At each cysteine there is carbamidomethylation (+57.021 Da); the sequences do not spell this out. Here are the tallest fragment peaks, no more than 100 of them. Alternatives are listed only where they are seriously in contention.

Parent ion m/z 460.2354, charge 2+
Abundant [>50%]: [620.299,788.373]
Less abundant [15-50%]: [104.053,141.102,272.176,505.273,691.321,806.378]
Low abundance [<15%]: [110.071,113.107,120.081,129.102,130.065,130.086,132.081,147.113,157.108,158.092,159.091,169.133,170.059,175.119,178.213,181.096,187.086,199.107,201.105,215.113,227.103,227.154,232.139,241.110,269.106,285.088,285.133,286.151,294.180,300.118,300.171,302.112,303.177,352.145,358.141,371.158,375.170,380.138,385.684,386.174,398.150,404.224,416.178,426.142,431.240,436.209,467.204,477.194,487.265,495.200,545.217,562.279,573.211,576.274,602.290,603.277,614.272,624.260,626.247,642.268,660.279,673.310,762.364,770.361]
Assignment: IWDTTAGR - almost certain, 99%
Modified residues: none | Formula: C40H62N12O13 | Theoretical neutral mass: 918.4559 Da | Error: +0.3 ppm | Cleavages seen: 7 of 7 | Precursor neutral mass: 918.456 Da | Residues whose order the peaks leave open: none
Matched peaks: y1-H2O at 157.108, y1-NH3 at 158.092, W immonium at 159.091, y1 at 175.119, y2-NH3 at 215.113, y2 at 232.139, a2 at 272.176, y3-NH3 at 286.151, b2 at 300.171, internal-WD at 302.112, y3 at 303.177, y4 at 404.224, y5-H2O at 487.265, y5 at 505.273, y6-H2O at 602.290, y6-NH3 at 603.277, y6 at 620.299, y7-H2O at 788.373, y7 at 806.378

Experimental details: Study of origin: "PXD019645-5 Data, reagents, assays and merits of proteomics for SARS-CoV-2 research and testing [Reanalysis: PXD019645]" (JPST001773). Protein digestion was performed with trypsin. Spectrometer: Orbitrap Fusion Lumos.